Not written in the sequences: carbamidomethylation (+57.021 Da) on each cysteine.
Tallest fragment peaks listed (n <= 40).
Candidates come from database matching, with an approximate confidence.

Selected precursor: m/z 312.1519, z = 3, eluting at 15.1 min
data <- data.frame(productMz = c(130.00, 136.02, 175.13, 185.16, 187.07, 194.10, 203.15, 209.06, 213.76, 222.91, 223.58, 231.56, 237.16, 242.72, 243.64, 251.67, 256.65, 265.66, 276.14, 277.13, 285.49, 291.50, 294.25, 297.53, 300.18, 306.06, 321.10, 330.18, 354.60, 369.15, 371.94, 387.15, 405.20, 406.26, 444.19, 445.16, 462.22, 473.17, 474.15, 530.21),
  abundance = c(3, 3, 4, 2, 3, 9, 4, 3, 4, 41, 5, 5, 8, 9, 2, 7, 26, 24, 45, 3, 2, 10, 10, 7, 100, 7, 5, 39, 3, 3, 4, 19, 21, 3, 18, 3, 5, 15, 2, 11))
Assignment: AHYTGETR, high, 99%
Mods: none
Precursor mass error: +3.7 ppm
Share of listed intensity explained: 51%
Bonds covered: 5 of 7
Marked peaks: 175.13 = y_1; 276.14 = y_2; 405.20 = y_3; 462.22 = y_4; 231.56 = y_4 2+; 209.06 = b_2; 473.17 = b_4; 237.16 = b_4 2+; 530.21 = b_5; 265.66 = b_5 2+; 330.18 = b_6 2+; 387.15 = y_3-H2O; 444.19 = y_4-H2O; 256.65 = b_5-H2O 2+; 136.02 = Y immonium; 406.26 = y_3 13C; 474.15 = b_4 13C

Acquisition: Sample: Mycobacterium tuberculosis variant bovis BCG. Conditions of this sample: strain: BCG; material: membrane vesicles; extract: SDS-PAGE in-gel tryptic digest. Proteolytic enzyme: trypsin. The instrument used was LTQ Orbitrap Velos Pro. Fragment m/z values are accurate only to about 0.5.